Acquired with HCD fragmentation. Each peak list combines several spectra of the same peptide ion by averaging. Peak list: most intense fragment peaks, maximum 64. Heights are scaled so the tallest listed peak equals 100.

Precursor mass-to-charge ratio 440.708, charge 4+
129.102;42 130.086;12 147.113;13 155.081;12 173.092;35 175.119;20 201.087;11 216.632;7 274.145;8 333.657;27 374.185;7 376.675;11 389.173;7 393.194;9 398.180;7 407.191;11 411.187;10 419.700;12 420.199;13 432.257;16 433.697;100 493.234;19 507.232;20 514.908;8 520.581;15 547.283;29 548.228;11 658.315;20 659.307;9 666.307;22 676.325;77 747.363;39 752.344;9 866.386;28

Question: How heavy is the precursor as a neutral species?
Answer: It is 1758.803 Da, since (m/z − 1.00728) × 4 gives that value.

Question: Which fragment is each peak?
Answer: 147.113 [y1 +K] | 432.257 [y3 +RE] | 216.632 [y3++] | 547.283 [y4 +D] | 274.145 [y4++] | 676.325 [y5 +E] | 747.363 [y6 +A] | 374.185 [y6++] | 520.581 [y14+++] | 201.087 [b2 +AE] | 752.344 [b8] | 376.675 [b8++] | 866.386 [b9 +N] | 433.697 [b9++] | 507.232 [b10++ +F] | 129.102 [y1-H2O] | 130.086 [y1-NH3] | 658.315 [y5-H2O] | 173.092 [a2] | 659.307 [y5-H2O isotope]

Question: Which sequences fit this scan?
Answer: AEHRGGSGNFAEDREK
Match probability: 99%
Other possibilities: none in contention